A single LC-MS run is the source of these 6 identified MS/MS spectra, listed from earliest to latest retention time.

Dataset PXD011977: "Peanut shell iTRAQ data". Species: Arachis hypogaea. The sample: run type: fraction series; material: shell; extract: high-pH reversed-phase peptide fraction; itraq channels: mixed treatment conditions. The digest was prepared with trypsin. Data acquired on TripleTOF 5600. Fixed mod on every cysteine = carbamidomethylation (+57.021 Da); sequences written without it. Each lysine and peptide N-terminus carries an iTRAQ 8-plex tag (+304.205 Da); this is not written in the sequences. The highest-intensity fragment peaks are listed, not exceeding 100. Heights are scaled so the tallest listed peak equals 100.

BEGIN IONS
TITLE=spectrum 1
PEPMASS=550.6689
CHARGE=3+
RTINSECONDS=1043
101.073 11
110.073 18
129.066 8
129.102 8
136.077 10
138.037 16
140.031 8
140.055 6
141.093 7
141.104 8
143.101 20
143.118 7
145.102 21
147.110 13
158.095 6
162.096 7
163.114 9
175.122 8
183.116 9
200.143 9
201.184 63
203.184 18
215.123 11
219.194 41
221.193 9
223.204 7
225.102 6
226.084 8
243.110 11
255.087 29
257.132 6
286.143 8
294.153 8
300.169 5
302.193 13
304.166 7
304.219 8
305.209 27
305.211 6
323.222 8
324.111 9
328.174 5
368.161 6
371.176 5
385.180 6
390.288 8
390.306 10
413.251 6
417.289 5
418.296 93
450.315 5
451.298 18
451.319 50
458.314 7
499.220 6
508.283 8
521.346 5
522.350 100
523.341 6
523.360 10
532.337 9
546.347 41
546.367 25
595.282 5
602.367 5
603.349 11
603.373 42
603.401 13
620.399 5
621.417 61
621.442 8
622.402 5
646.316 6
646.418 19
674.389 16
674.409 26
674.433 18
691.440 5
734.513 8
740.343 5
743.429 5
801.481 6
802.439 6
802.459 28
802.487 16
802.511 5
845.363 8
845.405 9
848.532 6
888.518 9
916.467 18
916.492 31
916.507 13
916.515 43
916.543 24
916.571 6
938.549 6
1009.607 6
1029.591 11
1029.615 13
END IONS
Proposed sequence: IQGAQNIVAK
Confidence: 99%
Competing matches: n/a
Fragment matches:
m/z 305.211: cleaved tag
m/z 385.180: int QGAQ
m/z 390.306: a(1)+
m/z 418.296: b(1)+
m/z 451.319: y(1)+
m/z 522.350: y(2)+
m/z 546.347: b(2)+
m/z 603.373: b(3)+
m/z 621.417: y(3)+
m/z 646.418: a(4)+
m/z 674.409: b(4)+
m/z 734.513: y(4)+
m/z 802.459: b(5)+
m/z 848.532: y(5)+
m/z 888.518: a(6)+
m/z 916.515: b(6)+
m/z 1029.591: b(7)+

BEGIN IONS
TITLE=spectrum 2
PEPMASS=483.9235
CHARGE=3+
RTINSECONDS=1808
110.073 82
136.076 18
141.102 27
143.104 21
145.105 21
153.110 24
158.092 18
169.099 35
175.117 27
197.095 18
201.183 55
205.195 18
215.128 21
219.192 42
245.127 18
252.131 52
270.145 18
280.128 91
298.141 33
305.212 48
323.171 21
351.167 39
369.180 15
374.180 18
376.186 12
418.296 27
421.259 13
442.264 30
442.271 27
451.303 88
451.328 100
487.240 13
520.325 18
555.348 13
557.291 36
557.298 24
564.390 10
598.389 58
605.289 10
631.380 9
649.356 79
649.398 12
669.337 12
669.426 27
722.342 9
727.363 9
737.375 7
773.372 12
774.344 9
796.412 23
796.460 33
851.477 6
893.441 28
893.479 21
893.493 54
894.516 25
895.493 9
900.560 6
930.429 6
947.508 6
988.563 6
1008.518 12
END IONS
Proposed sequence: HDPFEVFVR
Confidence: 99%
Competing matches: n/a
Fragment matches:
m/z 110.073: Imm-H
m/z 158.092: y(1)-NH3+
m/z 175.117: y(1)+
m/z 270.145: b(2)-H2O++
m/z 305.212: cleaved tag
m/z 376.186: int FEV
m/z 421.259: y(3)+
m/z 442.271: b(1)+
m/z 520.325: y(4)+
m/z 557.298: b(2)+
m/z 649.356: y(5)+
m/z 893.493: y(7)+
m/z 1008.518: y(8)+

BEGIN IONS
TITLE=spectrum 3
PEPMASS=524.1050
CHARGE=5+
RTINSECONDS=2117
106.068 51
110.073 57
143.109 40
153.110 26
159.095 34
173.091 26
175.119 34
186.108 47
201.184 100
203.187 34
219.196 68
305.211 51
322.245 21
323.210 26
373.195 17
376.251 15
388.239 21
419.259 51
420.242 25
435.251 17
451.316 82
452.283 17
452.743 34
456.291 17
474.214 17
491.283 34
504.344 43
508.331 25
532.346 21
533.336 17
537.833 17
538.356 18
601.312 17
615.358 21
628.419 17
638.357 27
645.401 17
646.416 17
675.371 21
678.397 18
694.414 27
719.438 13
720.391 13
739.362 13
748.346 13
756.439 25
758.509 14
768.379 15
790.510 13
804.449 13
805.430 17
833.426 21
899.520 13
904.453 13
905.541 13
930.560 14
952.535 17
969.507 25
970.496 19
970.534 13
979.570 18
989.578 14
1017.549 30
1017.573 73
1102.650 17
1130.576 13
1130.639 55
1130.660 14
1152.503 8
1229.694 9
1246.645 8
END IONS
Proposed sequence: NREEALLVLAEAGRPLEK
Confidence: 99%
Competing matches: n/a
Fragment matches:
m/z 305.211: cleaved tag
m/z 419.259: b(1)+
m/z 451.316: y(1)+
m/z 452.743: b(5)++
m/z 537.833: y(7)++
m/z 615.358: b(8)++
m/z 694.414: y(10)++
m/z 790.510: y(4)+
m/z 833.426: b(4)+
m/z 1017.573: b(6)+
m/z 1102.650: a(7)+
m/z 1130.639: b(7)+
m/z 1229.694: b(8)+

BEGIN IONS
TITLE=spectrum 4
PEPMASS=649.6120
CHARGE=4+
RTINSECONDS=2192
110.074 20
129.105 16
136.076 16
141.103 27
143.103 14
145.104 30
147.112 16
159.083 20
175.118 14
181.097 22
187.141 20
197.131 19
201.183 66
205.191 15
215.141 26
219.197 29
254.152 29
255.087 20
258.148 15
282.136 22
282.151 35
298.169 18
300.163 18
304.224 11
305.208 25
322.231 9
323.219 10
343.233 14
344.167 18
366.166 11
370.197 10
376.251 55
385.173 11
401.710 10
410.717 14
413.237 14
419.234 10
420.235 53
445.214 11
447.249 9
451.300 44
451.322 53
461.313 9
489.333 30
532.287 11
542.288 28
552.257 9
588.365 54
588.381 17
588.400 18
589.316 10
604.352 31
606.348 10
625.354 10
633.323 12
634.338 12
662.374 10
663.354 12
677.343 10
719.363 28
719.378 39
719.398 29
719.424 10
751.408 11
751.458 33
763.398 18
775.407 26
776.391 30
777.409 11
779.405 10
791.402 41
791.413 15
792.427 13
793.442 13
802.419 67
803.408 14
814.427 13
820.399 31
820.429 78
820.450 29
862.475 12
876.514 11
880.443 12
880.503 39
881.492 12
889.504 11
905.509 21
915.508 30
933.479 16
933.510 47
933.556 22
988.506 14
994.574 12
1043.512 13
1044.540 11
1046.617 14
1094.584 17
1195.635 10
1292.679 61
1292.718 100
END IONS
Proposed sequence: ALDDTIITGVPTTIEYHK
Confidence: 99%
Competing matches: n/a
Fragment matches:
m/z 110.074: Imm-H
m/z 136.076: Imm-Y
m/z 254.152: int GVP
m/z 376.251: b(1)+
m/z 413.237: int PTTI
m/z 451.322: y(1)+
m/z 489.333: b(2)+
m/z 588.381: y(2)+
m/z 604.352: b(3)+
m/z 719.378: b(4)+
m/z 802.419: b(5)-H2O+
m/z 820.429: b(5)+
m/z 862.475: y(4)-H2O+
m/z 915.508: b(6)-H2O+
m/z 933.510: b(6)+
m/z 1046.617: b(7)+
m/z 1292.718: y(8)+

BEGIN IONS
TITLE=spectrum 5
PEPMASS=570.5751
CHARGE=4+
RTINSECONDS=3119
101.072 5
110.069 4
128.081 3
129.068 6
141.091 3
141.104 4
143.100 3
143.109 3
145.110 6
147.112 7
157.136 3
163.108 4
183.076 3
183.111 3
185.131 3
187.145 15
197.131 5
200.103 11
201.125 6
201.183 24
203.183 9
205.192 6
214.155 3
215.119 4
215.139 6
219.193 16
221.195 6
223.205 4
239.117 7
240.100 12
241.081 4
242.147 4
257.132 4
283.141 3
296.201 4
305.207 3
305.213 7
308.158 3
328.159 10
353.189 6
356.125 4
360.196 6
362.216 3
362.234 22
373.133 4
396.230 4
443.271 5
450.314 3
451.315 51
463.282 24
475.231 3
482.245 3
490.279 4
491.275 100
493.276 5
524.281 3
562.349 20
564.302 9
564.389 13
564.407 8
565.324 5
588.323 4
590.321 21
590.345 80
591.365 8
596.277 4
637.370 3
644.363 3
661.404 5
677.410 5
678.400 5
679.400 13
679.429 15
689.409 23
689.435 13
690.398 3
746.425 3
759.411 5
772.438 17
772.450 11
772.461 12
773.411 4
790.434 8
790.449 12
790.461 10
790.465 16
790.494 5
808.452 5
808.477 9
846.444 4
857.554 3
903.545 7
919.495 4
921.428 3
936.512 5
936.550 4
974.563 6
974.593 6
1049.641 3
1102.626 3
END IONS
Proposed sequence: GEVVTLAQQLQEDLK
Confidence: 99%
Competing matches: n/a
Fragment matches:
m/z 101.072: Imm-Q
m/z 187.145: int TL-CO
m/z 200.103: int AQ
m/z 201.125: int VT
m/z 215.139: int TL
m/z 305.213: cleaved tag
m/z 328.159: int AQQ
m/z 362.234: b(1)+
m/z 373.133: int QED
m/z 396.230: y(4)-NH3++
m/z 451.315: y(1)+
m/z 463.282: a(2)+
m/z 491.275: b(2)+
m/z 562.349: a(3)+
m/z 564.407: y(2)+
m/z 590.345: b(3)+
m/z 644.363: y(8)-H2O++
m/z 679.429: y(3)+
m/z 689.409: b(4)+
m/z 772.450: b(5)-H2O+
m/z 790.461: b(5)+
m/z 808.477: y(4)+
m/z 903.545: b(6)+
m/z 919.495: y(5)-NH3+
m/z 936.512: y(5)+
m/z 974.593: b(7)+
m/z 1102.626: b(8)+

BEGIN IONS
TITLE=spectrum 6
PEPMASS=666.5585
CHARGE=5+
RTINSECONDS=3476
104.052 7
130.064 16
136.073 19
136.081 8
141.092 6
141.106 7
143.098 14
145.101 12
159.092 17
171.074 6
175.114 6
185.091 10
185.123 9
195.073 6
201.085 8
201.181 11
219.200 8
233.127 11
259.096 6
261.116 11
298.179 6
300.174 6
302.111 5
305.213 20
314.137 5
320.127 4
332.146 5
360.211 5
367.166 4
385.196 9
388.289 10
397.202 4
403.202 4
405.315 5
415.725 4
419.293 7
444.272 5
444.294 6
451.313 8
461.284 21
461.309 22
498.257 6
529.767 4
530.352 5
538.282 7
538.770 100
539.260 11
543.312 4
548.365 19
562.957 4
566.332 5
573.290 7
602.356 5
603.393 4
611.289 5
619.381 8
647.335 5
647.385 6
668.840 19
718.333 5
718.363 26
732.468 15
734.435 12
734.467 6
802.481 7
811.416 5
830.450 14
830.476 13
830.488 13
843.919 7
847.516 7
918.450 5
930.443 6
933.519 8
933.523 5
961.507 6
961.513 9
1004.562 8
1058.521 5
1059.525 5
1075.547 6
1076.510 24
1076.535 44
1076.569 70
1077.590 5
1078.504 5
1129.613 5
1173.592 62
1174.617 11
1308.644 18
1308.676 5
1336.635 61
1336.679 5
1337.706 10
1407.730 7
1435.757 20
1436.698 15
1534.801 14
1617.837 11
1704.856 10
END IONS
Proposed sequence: RPASNMDPYVVTSMIAETTILWKP
Confidence: 90%
Competing matches: n/a
Fragment matches:
m/z 104.052: Imm-M
m/z 136.073: Imm-Y
m/z 159.092: Imm-W
m/z 305.213: cleaved tag
m/z 320.127: int TSM
m/z 332.146: int ETT
m/z 403.202: int SMIA
m/z 461.309: b(1)+
m/z 529.767: b(7)-H2O++
m/z 538.770: b(7)++
m/z 548.365: y(2)+
m/z 647.335: int PYVVTS
m/z 668.840: b(9)++
m/z 718.363: b(10)++
m/z 732.468: int LWK
m/z 734.435: y(3)+
m/z 802.481: a(5)+
m/z 830.476: b(5)+
m/z 830.488: y(4)-NH3+
m/z 847.516: y(4)+
m/z 918.450: b(14)-H2O++
m/z 933.519: a(6)+
m/z 961.513: b(6)+
m/z 1058.521: b(7)-H2O+
m/z 1059.525: b(7)-NH3+
m/z 1075.547: b(17)-NH3++
m/z 1076.535: b(7)+
m/z 1173.592: b(8)+
m/z 1336.679: b(9)+
m/z 1407.730: a(10)+
m/z 1435.757: b(10)+
m/z 1534.801: b(11)+
m/z 1617.837: b(12)-H2O+
m/z 1704.856: b(13)-H2O+